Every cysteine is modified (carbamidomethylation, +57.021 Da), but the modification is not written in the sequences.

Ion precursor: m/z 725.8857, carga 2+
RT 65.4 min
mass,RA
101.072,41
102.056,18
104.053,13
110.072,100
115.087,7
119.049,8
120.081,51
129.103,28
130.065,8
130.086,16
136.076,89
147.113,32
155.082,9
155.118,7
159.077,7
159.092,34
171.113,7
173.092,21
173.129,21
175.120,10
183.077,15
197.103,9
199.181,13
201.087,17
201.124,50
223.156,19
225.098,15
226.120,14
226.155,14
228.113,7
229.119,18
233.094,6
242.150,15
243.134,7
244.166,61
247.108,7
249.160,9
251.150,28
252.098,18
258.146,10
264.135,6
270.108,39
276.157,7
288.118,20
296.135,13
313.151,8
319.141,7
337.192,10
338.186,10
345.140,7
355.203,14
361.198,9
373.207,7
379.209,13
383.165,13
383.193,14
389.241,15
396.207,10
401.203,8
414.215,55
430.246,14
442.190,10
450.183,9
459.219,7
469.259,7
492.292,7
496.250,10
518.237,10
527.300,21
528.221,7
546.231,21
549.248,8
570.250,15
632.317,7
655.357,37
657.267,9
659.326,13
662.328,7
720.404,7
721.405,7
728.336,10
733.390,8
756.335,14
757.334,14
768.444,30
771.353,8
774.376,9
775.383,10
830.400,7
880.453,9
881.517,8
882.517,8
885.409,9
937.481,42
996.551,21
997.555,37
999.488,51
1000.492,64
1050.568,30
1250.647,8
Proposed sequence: EASIIGFNMVLEK (99%)
Modified residues: none
Calculated monoisotopic mass: 1449.7538 Da
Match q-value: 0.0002
Precursor neutral mass: 1449.757 Da
Peak annotations: 102.06 (a1); 104.05 (imm(M)); 120.08 (imm(F)); 129.10 (y1-H2O); 130.09 (y1-NH3); 147.11 (y1); 173.09 (a2); 183.08 (b2-H2O); 201.09 (b2); 258.15 (y2-H2O); 270.11 (b3-H2O); 276.16 (y2); 288.12 (b3); 319.14 (int. GFN); 373.21 (a4); 383.19 (b4-H2O); 389.24 (y3); 401.20 (b4); 450.18 (int. GFNM); 733.39 (y6); 880.45 (y7); 937.48 (y8); 1050.57 (y9)
Likely interfering peptide: YIHLQLIDIQYSASHIPQSEQWPK (4+), giving 244.17 (y2); 414.22 (b3); 430.25 (y3); 527.30 (b4); 655.36 (b5); 768.44 (b6); 774.38 (y6); 996.55 (b8); 999.49 (y8)

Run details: The proteins underwent trypsin digestion. Fragment ions were generated by HCD.